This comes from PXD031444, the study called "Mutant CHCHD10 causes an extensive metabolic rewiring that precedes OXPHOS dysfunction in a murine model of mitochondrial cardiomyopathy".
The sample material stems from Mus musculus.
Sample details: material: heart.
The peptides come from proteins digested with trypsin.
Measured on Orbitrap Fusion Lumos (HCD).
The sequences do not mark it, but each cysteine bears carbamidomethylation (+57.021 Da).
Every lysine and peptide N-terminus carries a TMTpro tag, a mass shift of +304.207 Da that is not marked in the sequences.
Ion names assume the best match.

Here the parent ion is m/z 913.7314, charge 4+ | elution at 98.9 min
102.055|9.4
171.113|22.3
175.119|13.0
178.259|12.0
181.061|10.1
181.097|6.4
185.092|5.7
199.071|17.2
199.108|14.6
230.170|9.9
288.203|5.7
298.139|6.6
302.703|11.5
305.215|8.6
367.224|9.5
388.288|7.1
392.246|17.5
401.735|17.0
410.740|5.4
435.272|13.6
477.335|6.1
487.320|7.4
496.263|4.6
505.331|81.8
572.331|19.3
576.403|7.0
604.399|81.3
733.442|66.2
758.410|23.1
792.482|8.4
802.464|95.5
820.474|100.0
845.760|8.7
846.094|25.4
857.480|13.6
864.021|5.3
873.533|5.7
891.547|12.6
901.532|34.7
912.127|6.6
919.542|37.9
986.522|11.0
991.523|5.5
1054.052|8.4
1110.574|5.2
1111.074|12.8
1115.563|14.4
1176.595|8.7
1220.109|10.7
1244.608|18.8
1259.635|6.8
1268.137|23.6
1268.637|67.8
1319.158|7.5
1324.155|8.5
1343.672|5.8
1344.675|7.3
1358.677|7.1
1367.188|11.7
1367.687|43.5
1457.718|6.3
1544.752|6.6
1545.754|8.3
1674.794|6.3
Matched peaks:
y1 +R: 175.119
y2 +L: 288.203
y3 +F: 435.272
y4 +H: 572.331
y5 +W: 758.410
y6 +V: 857.480
y7 +E: 986.522
y8 +E: 1115.563
y9 +E: 1244.608
y10 +V: 1343.672
y11 +N: 1457.718
y12 +S: 1544.752
y15 2+ +NKE: 1110.574
y18 2+ +PSM: 1268.137
y18 3+: 845.760
y20 2+ +PT: 1367.188
b1 +S: 392.246
b2 +L: 505.331
b3 +V: 604.399
b4 +E: 733.442
b5 +S: 820.474
b6 +V: 919.542
y20-NH3 2+: 1358.677
b2-H2O: 487.320
b5-H2O: 802.464
b6-H2O: 901.532
a2: 477.335
a3: 576.403
a5: 792.482
a6: 891.547
internal-PT-CO: 171.113
internal-PT-H2O: 181.097
internal-PS: 185.092
internal-PT: 199.108
internal-PSMNKE: 991.523
E immonium: 102.055
tag ion: 305.215
y18 3+ 13C: 846.094
y15 2+ 13C: 1111.074
y18 2+ 13C: 1268.637
y10 13C: 1344.675
y12 13C: 1545.754
ID: SLVESVPTPSMNKESNVEEEVWHFLR
Match confidence: 99%
PTMs: only the fixed ones
Elemental formula: C150[13C]14H257N37[15N]4O50S
Calculated monoisotopic mass: 3650.8900 Da
Error: +1.8 ppm
Backbone bonds with an ion: 20 of 25
From protein: Inorganic pyrophosphatase 2, mitochondrial (Ppa2, Q91VM9)
Position in protein: 304-329
Neutral mass: 3650.896 Da